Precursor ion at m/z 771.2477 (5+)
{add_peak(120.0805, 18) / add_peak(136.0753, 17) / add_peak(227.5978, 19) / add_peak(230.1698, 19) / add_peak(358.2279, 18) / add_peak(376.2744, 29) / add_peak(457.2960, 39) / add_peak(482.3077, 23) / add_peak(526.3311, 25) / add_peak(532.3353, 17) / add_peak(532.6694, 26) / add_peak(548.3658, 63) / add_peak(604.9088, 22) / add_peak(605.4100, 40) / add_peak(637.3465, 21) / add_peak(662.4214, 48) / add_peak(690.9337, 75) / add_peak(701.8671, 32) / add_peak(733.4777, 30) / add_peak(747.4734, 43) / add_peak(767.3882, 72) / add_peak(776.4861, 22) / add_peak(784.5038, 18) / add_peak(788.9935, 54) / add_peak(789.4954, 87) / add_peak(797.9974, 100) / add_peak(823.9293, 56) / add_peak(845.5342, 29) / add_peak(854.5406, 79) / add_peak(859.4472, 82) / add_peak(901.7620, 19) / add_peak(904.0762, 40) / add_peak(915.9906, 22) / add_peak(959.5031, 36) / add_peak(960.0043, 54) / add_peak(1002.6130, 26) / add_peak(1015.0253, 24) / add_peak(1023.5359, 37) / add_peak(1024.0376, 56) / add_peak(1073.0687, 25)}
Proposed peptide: [TMT6plex]-QVPALK[TMT6plex]IDGITIVQSLAIMEYLEETRPIPR
Reliability: 99%
Formula: C169[13C]8H297N41[15N]2O49S | Calculated monoisotopic mass: 3851.2000 Da | Explained intensity: 83% | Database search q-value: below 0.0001 | Protein match: Maleylacetoacetate isomerase (Gstz1, Q9WVL0) | Observed mass: 3851.202 Da
Marked peaks: Imm-Y (136.0753), whole tag (230.1698), b1 (358.2279), b2 (457.2960), y4 (482.3077), b6^2 (548.3658), b7^2 (604.9088), y10^2 (637.3465), b8^2 (662.4214), b9^2 (690.9337), y11^2 (701.8671), b10^2 (747.4734), y12^2 (767.3882), b11-H2O^2 (788.9935), b11-H2O^2 13C (789.4954), b11^2 (797.9974), y13^2 (823.9293), b12-H2O^2 (845.5342), b12^2 (854.5406), y14^2 (859.4472), b13^2 (904.0762), y15^2 (915.9906), y16^2 (959.5031), y16^2 13C (960.0043), b15-H2O^2 (1002.6130), y17-NH3^2 (1015.0253), y17^2 (1023.5359), y17^2 13C (1024.0376), y18^2 (1073.0687)

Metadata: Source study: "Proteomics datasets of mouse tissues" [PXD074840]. Source organism: Mus musculus. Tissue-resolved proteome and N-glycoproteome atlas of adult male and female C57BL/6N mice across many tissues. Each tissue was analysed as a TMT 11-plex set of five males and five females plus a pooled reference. Digested with trypsin. Tandem mass spectra were obtained on Orbitrap Exploris 240 by means of HCD fragmentation.